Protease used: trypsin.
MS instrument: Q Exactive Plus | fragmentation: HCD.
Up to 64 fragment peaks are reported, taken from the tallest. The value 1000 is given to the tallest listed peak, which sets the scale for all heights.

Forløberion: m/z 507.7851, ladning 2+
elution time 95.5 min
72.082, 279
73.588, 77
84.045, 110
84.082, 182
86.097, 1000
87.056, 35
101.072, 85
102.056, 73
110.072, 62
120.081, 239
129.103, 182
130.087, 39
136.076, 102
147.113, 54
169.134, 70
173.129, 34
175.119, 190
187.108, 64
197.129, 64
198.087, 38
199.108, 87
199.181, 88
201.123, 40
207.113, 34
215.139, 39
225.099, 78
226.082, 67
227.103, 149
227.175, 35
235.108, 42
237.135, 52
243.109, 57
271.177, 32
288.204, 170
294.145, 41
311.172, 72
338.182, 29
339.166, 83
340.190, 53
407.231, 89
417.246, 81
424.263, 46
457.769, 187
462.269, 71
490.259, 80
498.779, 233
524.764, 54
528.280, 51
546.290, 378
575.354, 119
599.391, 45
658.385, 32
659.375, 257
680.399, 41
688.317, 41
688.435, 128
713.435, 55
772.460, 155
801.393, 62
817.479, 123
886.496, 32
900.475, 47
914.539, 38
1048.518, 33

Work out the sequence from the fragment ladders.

Precursor record: m/z 507.7851 | charge 2+ | neutral mass 1013.556 Da.

y ions, from the C-terminus, starting at water plus a proton (19.018):
y1 175.119: +156.101 = R
y2 288.204: +113.085 = L/I
y3 417.246: +129.042 = E
y4 546.290: +129.044 = E
y5 659.375: +113.085 = L/I
y6 772.460: +113.085 = L/I
y7 886.496: +114.036 = N
Delta (MH+ - last y): 128.07 = Q

Answer: the peptide is QNLIEELR, with calculated mass 1013.551 Da. Caveat: nothing in these steps tells L from I.

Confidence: 99%
Peak annotations: 84.045 [imm. E-H2O], 86.097 [imm. L/I], 87.056 [imm. N], 101.072 [a1], 102.056 [imm. E], 175.119 [y1], 199.181 [internal LI-CO], 225.099 [b2-H2O], 226.082 [b2-NH3], 227.175 [internal LI], 243.109 [b2], 271.177 [y2-NH3], 288.204 [y2], 338.182 [b3-H2O], 339.166 [b3-NH3], 417.246 [y3], 498.779 [precursor-H2O^2+], 528.280 [y4-H2O], 546.290 [y4], 659.375 [y5], 772.460 [y6], 886.496 [y7]